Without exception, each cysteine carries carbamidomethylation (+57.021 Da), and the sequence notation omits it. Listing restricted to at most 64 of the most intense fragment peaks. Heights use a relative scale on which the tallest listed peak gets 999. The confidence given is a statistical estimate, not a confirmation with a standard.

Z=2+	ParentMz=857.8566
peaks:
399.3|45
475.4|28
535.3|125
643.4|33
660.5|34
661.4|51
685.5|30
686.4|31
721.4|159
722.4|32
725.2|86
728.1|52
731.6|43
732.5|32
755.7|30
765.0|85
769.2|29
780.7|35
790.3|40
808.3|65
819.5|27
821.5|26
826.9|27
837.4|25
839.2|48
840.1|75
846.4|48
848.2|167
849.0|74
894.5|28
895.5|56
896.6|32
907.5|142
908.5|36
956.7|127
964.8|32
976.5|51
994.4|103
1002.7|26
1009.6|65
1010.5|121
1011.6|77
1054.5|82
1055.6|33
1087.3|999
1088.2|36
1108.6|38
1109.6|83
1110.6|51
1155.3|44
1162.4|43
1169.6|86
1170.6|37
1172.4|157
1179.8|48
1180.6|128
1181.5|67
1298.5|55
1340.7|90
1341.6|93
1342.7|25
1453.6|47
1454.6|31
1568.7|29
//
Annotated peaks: 399.3 is b4-H2O | 535.3 is y4 | 643.4 is b6-H2O | 661.4 is b6 | 721.4 is y5 | 722.4 is y5 13C | 765.0 is y11²⁺ | 790.3 is b7-H2O | 808.3 is b7 | 907.5 is y6 | 908.5 is y6 13C | 976.5 is b8-H2O | 994.4 is b8 | 1054.5 is y7 | 1055.6 is y7 13C | 1162.4 is b9-H2O | 1169.6 is y8 | 1170.6 is y8 13C | 1180.6 is b9 | 1181.5 is b9 13C | 1298.5 is y9 | 1340.7 is b10 | 1341.6 is b10 13C | 1453.6 is b11 | 1454.6 is b11 13C | 1568.7 is b12
Assignment: GETEEDFWWCIDK (confidence 99%)
PTMs: only the fixed ones
Calculated monoisotopic mass: 1713.6981 Da
Intensity explained: 37%
Bond coverage: 10 of 12
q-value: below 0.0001
Precursor neutral mass: 1713.699 Da

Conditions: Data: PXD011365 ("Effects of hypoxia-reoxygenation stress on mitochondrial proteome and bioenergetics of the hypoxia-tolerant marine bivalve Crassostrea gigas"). The sample material stems from Magallana gigas. The sample: material: gill mitochondria; extract: phosphoprotein-enriched mitochondrial proteins. The digest was prepared with trypsin. MS2 resolution: low (0.5 m/z tolerance).